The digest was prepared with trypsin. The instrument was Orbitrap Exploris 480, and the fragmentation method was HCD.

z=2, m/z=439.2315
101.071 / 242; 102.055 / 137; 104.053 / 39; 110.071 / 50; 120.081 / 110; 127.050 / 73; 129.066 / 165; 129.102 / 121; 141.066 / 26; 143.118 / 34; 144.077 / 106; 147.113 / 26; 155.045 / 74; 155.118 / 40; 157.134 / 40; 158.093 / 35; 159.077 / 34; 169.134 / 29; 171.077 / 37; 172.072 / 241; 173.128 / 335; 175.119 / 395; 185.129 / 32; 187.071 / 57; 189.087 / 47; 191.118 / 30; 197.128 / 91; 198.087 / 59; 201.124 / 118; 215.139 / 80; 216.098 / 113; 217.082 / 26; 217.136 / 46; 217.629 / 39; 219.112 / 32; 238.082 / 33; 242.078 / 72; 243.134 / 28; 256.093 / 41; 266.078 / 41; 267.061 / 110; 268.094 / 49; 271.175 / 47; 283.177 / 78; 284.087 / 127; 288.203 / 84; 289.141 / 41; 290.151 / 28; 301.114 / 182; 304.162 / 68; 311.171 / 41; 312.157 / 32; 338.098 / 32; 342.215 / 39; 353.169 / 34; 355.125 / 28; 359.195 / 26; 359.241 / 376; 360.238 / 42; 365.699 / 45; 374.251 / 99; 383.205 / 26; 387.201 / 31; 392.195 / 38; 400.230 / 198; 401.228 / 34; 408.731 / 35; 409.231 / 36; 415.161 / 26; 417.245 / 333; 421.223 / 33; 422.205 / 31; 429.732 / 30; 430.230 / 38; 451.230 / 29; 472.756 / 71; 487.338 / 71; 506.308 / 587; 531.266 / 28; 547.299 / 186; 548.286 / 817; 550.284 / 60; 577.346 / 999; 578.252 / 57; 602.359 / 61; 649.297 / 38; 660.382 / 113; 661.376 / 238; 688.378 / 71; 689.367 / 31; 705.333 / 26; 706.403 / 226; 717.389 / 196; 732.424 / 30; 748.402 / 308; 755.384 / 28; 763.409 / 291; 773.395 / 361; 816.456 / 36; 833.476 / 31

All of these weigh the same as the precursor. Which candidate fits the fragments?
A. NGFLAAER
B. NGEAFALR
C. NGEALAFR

B (NGEAFALR). The counts of b and y ions that match are 4 for A, 8 for B and 6 for C.

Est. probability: 0.99
Fragment assignments: 175.12 = y1 | 288.20 = y2 | 359.24 = y3 | 506.31 = y4 | 577.35 = y5 | 763.41 = y7 | 172.07 = b2 | 301.11 = b3 | 158.09 = y1-NH3 | 271.18 = y2-NH3 | 342.22 = y3-NH3 | 688.38 = y6-H2O | 689.37 = y6-NH3 | 155.05 = b2-NH3 | 284.09 = b3-NH3 | 355.13 = b4-NH3 | 144.08 = a2 | 290.15 = int AFA | 102.06 = immonium E | 120.08 = immonium F
Probable second peptide in the scan: QLTHDAGLTVDDIAKR [z=4] - 374.25 = y3 | 487.34 = y4 | 602.36 = y5 | 717.39 = y6 | 816.46 = y7